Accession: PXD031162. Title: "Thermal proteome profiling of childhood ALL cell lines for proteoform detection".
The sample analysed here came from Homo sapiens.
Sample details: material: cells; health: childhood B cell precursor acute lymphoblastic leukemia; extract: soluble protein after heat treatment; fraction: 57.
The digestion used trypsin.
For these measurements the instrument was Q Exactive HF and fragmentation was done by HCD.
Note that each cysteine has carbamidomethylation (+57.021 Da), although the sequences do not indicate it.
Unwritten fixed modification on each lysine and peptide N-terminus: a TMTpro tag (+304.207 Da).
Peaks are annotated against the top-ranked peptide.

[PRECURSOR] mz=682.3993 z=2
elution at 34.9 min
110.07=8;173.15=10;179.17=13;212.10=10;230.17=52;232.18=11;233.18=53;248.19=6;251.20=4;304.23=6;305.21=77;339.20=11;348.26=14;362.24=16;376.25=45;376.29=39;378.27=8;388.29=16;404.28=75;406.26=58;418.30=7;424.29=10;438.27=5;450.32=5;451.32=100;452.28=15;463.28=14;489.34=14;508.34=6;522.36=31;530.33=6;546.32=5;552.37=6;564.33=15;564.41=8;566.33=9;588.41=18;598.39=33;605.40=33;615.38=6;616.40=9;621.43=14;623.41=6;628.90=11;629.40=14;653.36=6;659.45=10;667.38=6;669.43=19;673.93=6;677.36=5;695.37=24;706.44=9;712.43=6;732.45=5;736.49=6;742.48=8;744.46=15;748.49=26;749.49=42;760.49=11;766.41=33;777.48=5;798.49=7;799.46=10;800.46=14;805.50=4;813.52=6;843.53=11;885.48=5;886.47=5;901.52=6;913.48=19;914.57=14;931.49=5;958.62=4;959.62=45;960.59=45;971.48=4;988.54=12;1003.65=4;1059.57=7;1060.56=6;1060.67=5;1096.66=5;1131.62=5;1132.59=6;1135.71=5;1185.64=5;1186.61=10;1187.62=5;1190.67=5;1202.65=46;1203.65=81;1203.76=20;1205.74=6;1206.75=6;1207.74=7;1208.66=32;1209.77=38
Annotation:
- y1, 451.32
- y2, 598.39
- y3, 669.43
- y4, 800.46
- y5, 901.52
- y6, 988.54
- b1, 376.25
- b2, 463.28
- b3, 564.33
- b4, 695.37
- b5, 766.41
- b6, 913.48
- b3-H2O, 546.32
- b4-H2O, 677.36
- a1, 348.26
- a4, 667.38
- a6, 885.48
- intact tag, 305.21
Suggested sequence: ASTMAFK
Posterior probability: 0.99
Bonds covered: 6 of 6
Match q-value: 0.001
Source protein: Transgelin-2 (TAGLN2, P37802)
Species: Homo sapiens
Termini: one end was not made by the enzyme
Order taken from the database: none